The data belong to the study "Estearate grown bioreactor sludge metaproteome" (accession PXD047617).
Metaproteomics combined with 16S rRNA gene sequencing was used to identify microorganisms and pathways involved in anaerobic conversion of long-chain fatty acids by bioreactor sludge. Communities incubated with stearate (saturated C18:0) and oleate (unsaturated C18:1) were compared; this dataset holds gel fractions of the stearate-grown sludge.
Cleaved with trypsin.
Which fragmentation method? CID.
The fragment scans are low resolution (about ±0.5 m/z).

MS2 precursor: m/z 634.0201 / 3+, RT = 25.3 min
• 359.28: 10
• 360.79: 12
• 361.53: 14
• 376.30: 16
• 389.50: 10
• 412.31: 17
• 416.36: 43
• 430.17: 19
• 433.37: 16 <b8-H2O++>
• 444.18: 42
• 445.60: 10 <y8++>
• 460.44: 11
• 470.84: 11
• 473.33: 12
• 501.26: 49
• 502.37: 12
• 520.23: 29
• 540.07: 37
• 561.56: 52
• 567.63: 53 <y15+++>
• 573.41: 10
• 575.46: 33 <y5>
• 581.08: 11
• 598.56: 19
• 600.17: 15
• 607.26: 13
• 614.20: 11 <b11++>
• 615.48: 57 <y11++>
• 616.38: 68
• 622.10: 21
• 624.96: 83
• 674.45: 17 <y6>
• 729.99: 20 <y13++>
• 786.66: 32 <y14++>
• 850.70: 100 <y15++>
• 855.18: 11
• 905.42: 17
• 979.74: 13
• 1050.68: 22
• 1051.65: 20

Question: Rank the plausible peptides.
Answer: TVQITKPDQSQVSVLTR
ID confidence: confident

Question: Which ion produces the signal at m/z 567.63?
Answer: The peak at m/z 567.63 is assigned to y15+++, which represents the last 15 residues (QITKPDQSQVSVLTR), charge 3+.

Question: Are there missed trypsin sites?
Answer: There are none.